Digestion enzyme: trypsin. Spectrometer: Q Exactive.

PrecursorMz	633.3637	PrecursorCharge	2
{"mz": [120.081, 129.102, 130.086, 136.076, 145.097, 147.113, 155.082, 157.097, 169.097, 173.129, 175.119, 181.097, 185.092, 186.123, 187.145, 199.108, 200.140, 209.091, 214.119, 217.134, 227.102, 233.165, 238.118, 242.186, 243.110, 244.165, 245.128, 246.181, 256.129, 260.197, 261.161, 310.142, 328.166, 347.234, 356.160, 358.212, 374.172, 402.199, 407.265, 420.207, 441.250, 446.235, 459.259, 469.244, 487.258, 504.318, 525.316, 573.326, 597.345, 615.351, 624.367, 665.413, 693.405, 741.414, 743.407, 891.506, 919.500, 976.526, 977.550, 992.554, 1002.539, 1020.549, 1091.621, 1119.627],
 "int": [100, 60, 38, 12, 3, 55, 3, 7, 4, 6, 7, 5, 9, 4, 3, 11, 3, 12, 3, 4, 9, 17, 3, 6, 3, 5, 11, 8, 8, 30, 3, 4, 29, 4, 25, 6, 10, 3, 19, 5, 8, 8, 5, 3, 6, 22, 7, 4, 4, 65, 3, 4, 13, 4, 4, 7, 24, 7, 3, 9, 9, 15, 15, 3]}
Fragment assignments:
- 129.102: y1-H2O
- 130.086: y1-NH3
- 147.113: y1
- 238.118: b2-H2O
- 246.181: y2
- 256.129: b2
- 525.316: b4
- 573.326: y5
- 665.413: a6
- 693.405: b6
- 741.414: y7
- 891.506: a8
- 919.500: b8
- 992.554: a9
- 1002.539: b9-H2O
- 1020.549: b9
- 1091.621: a10
- 1119.627: b10
Assignment: (+42.01)-VNIRPAPETVK, probability 85%
Modifications: acetylation on the N-terminus; Calculated monoisotopic mass: 1264.7139 Da; Precursor error: -0.9 ppm; Matched intensity: 35%; Backbone bonds with an ion: 6 of 10; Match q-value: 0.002; Measured neutral mass: 1264.713 Da; Residues whose order the peaks leave open: V1-N2, I3-R4, P5-A6, P7-E8